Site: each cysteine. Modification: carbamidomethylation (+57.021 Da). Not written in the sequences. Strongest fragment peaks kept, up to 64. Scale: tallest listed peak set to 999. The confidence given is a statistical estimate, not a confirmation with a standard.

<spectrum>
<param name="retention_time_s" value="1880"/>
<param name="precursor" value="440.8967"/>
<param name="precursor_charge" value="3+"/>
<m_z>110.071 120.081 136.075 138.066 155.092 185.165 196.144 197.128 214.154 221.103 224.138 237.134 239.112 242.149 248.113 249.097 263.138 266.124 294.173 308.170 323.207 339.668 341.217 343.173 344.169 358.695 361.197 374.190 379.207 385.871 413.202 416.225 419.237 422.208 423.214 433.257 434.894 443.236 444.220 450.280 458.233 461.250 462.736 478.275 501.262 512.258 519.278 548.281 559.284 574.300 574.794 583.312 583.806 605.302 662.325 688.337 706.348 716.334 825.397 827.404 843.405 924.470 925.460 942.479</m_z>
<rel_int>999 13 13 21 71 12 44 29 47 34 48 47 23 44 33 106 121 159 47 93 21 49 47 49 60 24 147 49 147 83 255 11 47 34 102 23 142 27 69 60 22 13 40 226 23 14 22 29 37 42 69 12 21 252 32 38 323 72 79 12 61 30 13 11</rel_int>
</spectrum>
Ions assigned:
mz,ion
263.138,y2 +PF
419.237,y3 +R
548.281,y4 +E
605.302,y5 +G
706.348,y6 +T
843.405,y7 +H
422.208,y7 2+
942.479,y8 +V
266.124,b2 +HQ
379.207,b3 +L
478.275,b4 +V
308.170,b5 2+ +H
358.695,b6 2+ +T
688.337,y6-H2O
825.397,y7-H2O
413.202,y7-H2O 2+
924.470,y8-H2O
462.736,y8-H2O 2+
519.278,y9-H2O 2+
583.312,y10-H2O 2+
248.113,b2-H2O
249.097,b2-NH3
361.197,b3-H2O
461.250,b4-NH3
450.280,a4
434.894,p-H2O 3+
214.154,QL-CO internal
221.103,HT-H2O internal
237.134,VH internal
239.112,HT internal
242.149,QL internal
341.217,QLV internal
343.173,GER internal
444.220,TGER internal
110.071,immonium H
120.081,immonium F
ID: HQLVHTGERPF (99%)
Calculated monoisotopic mass: 1319.6735 Da
Precursor error: -3.9 ppm
Intensity explained: 78%
Bond coverage: 8 of 10
Protein's organism: Homo sapiens

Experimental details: Species sampled: Homo sapiens. The spectra were recorded with HCD fragmentation.